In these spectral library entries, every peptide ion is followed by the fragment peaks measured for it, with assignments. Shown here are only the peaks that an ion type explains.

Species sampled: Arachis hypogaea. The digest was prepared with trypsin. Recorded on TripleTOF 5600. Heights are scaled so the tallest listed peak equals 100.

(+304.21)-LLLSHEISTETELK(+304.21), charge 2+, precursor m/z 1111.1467
305.212,36 [whole tag] 390.296,13 [a1] 418.292,100 [b1] 451.315,80 [y1] 503.394,10 [a2] 564.411,19 [y2] 616.468,14 [a3] 644.453,47 [b3]
713.476,12 [b4-H2O] 731.509,11 [b4] 969.598,9 [a6] 997.595,47 [b6] 1024.579,14 [y6] 1102.134,21 [precursor-H2O^2] 1224.696,15 [y8] 1353.759,15 [y9]
1409.786,10 [b10-H2O] 1657.899,10 [b12]
Estimated confidence: very strong, 99%

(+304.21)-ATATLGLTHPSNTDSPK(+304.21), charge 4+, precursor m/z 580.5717
110.070,70 [imm. H] 305.213,35 [whole tag] 376.247,42 [b1] 409.218,13 [internal GLTH] 451.317,100 [y1] 477.289,20 [b2] 515.206,17 [internal PSNTD] 548.329,29 [b3]
548.366,56 [y2] 631.362,17 [b4-H2O] 649.375,21 [b4] 819.477,15 [b6] 1033.612,12 [b8] 1684.873,11 [b14]
Estimated confidence: very strong, 99%